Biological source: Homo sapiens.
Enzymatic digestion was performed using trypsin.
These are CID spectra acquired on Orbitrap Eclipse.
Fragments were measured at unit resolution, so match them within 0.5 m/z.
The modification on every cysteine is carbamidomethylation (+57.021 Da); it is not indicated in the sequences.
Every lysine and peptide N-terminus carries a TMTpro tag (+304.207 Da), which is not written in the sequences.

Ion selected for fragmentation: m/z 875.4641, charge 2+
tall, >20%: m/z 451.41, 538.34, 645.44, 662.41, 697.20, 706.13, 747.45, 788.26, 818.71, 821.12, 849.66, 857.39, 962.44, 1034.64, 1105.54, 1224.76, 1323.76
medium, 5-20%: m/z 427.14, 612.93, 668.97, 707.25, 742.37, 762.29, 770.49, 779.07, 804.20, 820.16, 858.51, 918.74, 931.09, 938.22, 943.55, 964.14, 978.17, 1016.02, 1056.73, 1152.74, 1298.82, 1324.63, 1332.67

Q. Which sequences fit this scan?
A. LQVGFIDFVCTF
Reliability: 99%

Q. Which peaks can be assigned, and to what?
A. 427.14: y3 | 645.44: b3 | 788.26: y6 | 849.66: b5 | 962.44: b6 | 1105.54: y9 | 1224.76: b8 | 1323.76: b9 | 1324.63: b9 M+1 | 1332.67: y11

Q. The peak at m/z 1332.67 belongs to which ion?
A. That peak, m/z 1332.67, is y11: the last 11 residues (QVGFIDFVCTF), charge 1+.

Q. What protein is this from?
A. Rod cGMP-specific 3',5'-cyclic phosphodiesterase subunit alpha (PDE6A, P16499), residues 772 to 783; it is shared, with other genes numbering 2.

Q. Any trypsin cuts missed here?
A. No missed sites.

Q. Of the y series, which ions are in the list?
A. y3, y6, y9 and y11.